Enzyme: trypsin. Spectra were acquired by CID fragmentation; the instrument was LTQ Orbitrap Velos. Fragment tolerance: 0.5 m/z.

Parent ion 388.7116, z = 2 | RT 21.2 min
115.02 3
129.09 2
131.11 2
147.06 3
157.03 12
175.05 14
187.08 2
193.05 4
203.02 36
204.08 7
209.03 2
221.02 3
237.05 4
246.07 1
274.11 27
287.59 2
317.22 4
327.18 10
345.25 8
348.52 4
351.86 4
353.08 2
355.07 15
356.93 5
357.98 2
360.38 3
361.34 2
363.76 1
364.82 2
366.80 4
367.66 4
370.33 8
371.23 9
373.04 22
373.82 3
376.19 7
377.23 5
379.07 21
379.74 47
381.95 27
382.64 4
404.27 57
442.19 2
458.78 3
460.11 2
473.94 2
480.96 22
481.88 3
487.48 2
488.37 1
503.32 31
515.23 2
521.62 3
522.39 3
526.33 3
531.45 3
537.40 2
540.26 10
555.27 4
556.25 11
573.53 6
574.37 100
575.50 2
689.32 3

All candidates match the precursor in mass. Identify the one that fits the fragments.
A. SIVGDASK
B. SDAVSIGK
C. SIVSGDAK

Best fit: B
The b and y ions that match come to 4 for A, 14 for B and 3 for C.

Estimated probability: 99%
Ion assignments: 147.06 [y_1], 175.05 [a_2], 203.02 [b_2], 274.11 [b_3], 317.22 [y_3], 355.07 [b_4-H2O], 373.04 [b_4], 379.74 [prec-H2O++], 404.27 [y_4], 460.11 [b_5], 503.32 [y_5], 555.27 [b_6-H2O], 556.25 [y_6-H2O or b_6-NH3], 574.37 [y_6], 575.50 [y_6 isotope], 689.32 [y_7]